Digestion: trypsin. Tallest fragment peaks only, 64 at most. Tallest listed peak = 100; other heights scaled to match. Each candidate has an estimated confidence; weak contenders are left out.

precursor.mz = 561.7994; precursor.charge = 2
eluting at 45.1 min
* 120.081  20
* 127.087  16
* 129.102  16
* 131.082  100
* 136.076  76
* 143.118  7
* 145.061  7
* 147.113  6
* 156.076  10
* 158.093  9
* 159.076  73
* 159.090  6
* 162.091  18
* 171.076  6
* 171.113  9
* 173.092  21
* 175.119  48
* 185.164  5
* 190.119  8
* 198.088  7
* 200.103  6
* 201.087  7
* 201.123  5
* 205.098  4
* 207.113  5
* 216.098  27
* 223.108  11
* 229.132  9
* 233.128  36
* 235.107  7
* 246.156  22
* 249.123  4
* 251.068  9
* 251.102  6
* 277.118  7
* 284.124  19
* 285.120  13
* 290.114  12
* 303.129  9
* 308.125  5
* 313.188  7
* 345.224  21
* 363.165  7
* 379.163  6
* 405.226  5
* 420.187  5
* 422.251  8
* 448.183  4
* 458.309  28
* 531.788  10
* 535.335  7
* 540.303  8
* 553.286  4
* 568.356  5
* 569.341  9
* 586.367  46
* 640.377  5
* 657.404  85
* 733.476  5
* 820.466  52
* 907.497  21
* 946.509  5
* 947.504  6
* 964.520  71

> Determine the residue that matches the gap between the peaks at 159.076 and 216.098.
Delta = 57.022; match: glycine (G) (residue mass 57.021).

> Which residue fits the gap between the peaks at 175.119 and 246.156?
That is a gap of 71.037, so it matches alanine (A) (residue mass 71.037).

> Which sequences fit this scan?
* SAGSYAQLVAR (99%)

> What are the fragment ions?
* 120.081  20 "?"
* 127.087  16 "?"
* 129.102  16 "?"
* 131.082  100 "a2"
* 136.076  76 "immonium Y"
* 143.118  7 "int. VA-CO"
* 145.061  7 "int. GS"
* 147.113  6 "?"
* 156.076  10 "?"
* 158.093  9 "y1-NH3"
* 159.076  73 "b2"
* 159.090  6 "?"
* 162.091  18 "?"
* 171.076  6 "?"
* 171.113  9 "int. VA"
* 173.092  21 "?"
* 175.119  48 "y1"
* 185.164  5 "?"
* 190.119  8 "?"
* 198.088  7 "b3-H2O"
* 200.103  6 "int. AQ"
* 201.087  7 "?"
* 201.123  5 "?"
* 205.098  4 "?"
* 207.113  5 "int. YA-CO"
* 216.098  27 "b3"
* 223.108  11 "int. SY-CO"
* 229.132  9 "y2-NH3"
* 233.128  36 "?"
* 235.107  7 "int. YA"
* 246.156  22 "y2"
* 249.123  4 "?"
* 251.068  9 "?"
* 251.102  6 "int. SY"
* 277.118  7 "?"
* 284.124  19 "?"
* 285.120  13 "b4-H2O"
* 290.114  12 "int. GSY-H2O"
* 303.129  9 "b4"
* 308.125  5 "int. GSY"
* 313.188  7 "int. AQL"
* 345.224  21 "y3"
* 363.165  7 "int. YAQ"
* 379.163  6 "int. AGSY"
* 405.226  5 "?"
* 420.187  5 "?"
* 422.251  8 "?"
* 448.183  4 "b5-H2O"
* 458.309  28 "y4"
* 531.788  10 "?"
* 535.335  7 "?"
* 540.303  8 "?"
* 553.286  4 "prec-NH3^2+"
* 568.356  5 "?"
* 569.341  9 "y5-NH3"
* 586.367  46 "y5"
* 640.377  5 "y6-NH3"
* 657.404  85 "y6"
* 733.476  5 "?"
* 820.466  52 "y7"
* 907.497  21 "y8"
* 946.509  5 "y9-H2O"
* 947.504  6 "?"
* 964.520  71 "y9"